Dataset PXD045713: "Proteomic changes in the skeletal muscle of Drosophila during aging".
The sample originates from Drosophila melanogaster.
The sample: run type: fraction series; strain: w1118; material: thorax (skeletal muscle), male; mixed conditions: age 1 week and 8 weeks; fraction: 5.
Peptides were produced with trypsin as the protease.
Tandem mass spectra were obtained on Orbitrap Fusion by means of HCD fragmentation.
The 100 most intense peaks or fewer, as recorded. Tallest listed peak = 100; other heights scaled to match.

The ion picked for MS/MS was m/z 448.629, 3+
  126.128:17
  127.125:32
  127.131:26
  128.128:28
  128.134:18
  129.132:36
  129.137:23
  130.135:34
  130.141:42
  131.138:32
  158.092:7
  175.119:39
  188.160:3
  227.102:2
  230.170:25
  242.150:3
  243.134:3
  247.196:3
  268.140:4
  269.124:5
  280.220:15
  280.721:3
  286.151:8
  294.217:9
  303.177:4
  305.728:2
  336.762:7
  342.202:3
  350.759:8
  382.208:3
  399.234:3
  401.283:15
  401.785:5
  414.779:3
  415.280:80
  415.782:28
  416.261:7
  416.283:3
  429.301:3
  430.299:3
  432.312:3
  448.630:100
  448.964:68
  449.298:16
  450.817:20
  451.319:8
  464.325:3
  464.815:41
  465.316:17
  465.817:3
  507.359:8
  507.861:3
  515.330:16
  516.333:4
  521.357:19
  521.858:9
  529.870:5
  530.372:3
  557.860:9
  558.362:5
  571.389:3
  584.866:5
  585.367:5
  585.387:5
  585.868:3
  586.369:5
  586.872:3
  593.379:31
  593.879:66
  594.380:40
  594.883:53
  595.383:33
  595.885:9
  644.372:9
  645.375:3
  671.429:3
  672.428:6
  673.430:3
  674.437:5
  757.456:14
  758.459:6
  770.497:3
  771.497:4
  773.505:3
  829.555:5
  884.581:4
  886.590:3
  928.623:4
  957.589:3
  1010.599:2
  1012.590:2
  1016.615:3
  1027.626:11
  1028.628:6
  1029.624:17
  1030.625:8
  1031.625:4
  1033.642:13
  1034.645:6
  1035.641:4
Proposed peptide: (tmt)-K(tmt)LEVLQR, almost certain, 99%
Calculated mass: 1342.8702 Da
Bond coverage: 6 of 6
Measured neutral mass: 1342.865 Da
Order taken from the database: none
Fragment annotation: y1 +R at 175.12; y2 +Q at 303.18; y3 +L at 416.26; y4 +V at 515.33; y5 +E at 644.37; y6 +L at 757.46; b1(2+) +(tmt)-K(tmt) at 294.22; b2(2+) +L at 350.76; b3 +E at 829.56; b3(2+) at 415.28; b4 +V at 928.62; b4(2+) at 464.82; b5(2+) +L at 521.36; b6(2+) +Q at 585.39; y1-NH3 at 158.09; y2-NH3 at 286.15; y3-NH3 at 399.23; prec(3+) at 448.63; int LQ at 242.15; int LE at 243.13; int LEV at 342.20; cleaved tag at 230.17; reporter at 126.13; reporter at 127.13; reporter at 127.13; reporter at 128.13; reporter at 128.13; reporter at 129.13; reporter at 129.14; reporter at 130.14; reporter at 130.14; reporter at 131.14; b3(2+) M+1 at 415.78; b3(2+) M+2 at 416.28; prec(3+) M+1 at 448.96; prec(3+) M+2 at 449.30; b4(2+) M+1 at 465.32; b4(2+) M+2 at 465.82; y4 M+1 at 516.33; b5(2+) M+1 at 521.86; y5 M+1 at 645.38; y6 M+1 at 758.46